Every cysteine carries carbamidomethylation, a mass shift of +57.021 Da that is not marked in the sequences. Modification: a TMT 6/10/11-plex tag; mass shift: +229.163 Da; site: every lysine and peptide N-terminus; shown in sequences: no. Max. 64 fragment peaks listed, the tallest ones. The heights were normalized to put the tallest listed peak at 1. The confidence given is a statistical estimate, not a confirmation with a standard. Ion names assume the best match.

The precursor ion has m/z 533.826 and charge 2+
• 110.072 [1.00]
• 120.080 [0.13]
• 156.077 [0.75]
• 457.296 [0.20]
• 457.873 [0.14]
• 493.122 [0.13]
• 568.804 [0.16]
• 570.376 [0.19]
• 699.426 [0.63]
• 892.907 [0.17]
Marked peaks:
y1 +H	156.077
b2 +NI	457.296
b3 +I	570.376
b4 +E	699.426
imm(H)	110.072
Proposed peptide: NIIELVH (secure)
Modifications: only the fixed ones
Chemical formula: C46[13C]4H84N11[15N]O13
Observed mass: 1065.637 Da
Specificity: one end was not made by the enzyme
Residues the ladder does not order: N1-I2, L5-V6

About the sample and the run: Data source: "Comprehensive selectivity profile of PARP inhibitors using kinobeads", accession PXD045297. The specimen is from Homo sapiens. Conditions of this sample: material: lysate mix of HEK293, K-562, HepG2 cells and placenta; method: kinobeads pull-down, TMT labelled. Digested with trypsin.